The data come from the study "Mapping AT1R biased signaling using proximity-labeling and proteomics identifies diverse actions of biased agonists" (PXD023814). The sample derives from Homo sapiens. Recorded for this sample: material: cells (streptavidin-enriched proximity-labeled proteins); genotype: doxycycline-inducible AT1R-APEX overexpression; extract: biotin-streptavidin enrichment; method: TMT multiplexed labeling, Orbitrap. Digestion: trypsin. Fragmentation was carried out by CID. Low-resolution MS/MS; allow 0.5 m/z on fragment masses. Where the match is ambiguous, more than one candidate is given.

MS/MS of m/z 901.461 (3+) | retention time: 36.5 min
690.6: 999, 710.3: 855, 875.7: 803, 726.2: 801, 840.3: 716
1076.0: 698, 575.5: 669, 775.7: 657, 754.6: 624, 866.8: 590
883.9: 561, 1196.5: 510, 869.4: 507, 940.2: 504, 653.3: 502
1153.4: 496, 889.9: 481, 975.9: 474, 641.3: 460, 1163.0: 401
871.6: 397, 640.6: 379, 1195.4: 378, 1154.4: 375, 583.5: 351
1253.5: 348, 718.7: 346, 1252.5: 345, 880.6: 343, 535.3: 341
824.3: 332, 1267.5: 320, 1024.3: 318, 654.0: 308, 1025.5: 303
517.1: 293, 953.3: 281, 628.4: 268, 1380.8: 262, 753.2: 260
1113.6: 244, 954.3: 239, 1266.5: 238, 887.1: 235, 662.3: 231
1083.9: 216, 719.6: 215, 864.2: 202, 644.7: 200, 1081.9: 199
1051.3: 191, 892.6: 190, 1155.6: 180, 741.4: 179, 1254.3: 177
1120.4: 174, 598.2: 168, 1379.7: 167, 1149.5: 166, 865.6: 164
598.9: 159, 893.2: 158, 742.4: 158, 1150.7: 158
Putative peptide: (+229.16)-AVVELHTADGTLIEAEAC(+57.02)DVGFR
Certainty: 99%
Modifications: a TMT 6/10/11-plex tag on the N-terminus and carbamidomethylation on C18
Chemical formula: C114[13C]4H189N30[15N]O39S
Theoretical neutral mass: 2701.3584 Da
Backbone bonds with an ion: 10 of 22
From protein: Beta-galactosidase (lacZ, P00722)
Precursor neutral mass: 2701.361 Da
Order not shown by the fragments: A1-E4, L5-D9, G10-T11, C18-V20, G21-R23
Identified fragments:
690.6: 999 [y12++], 710.3: 855 [?], 875.7: 803 [b15++], 726.2: 801 [?], 840.3: 716 [b14++]
1076.0: 698 [?], 575.5: 669 [?], 775.7: 657 [b13++], 754.6: 624 [?], 866.8: 590 [?]
883.9: 561 [?], 1196.5: 510 [?], 869.4: 507 [?], 940.2: 504 [b16++], 653.3: 502 [?]
1153.4: 496 [y10], 889.9: 481 [?], 975.9: 474 [b17++], 641.3: 460 [?], 1163.0: 401 [b20++]
871.6: 397 [?], 640.6: 379 [?], 1195.4: 378 [?], 1154.4: 375 [y10 isotope], 583.5: 351 [b9++]
1253.5: 348 [?], 718.7: 346 [b12++], 1252.5: 345 [?], 880.6: 343 [?], 535.3: 341 [?]
824.3: 332 [y7], 1267.5: 320 [?], 1024.3: 318 [y9], 654.0: 308 [?], 1025.5: 303 [?]
517.1: 293 [?], 953.3: 281 [y8], 628.4: 268 [b4], 1380.8: 262 [?], 753.2: 260 [y6]
1113.6: 244 [?], 954.3: 239 [?], 1266.5: 238 [y11], 887.1: 235 [?], 662.3: 231 [b11++]
1083.9: 216 [?], 719.6: 215 [?], 864.2: 202 [?], 644.7: 200 [?], 1081.9: 199 [?]
1051.3: 191 [?], 892.6: 190 [?], 1155.6: 180 [?], 741.4: 179 [b5 or y13++], 1254.3: 177 [?]
1120.4: 174 [?], 598.2: 168 [?], 1379.7: 167 [y12], 1149.5: 166 [?], 865.6: 164 [?]
598.9: 159 [?], 893.2: 158 [?], 742.4: 158 [?], 1150.7: 158 [?]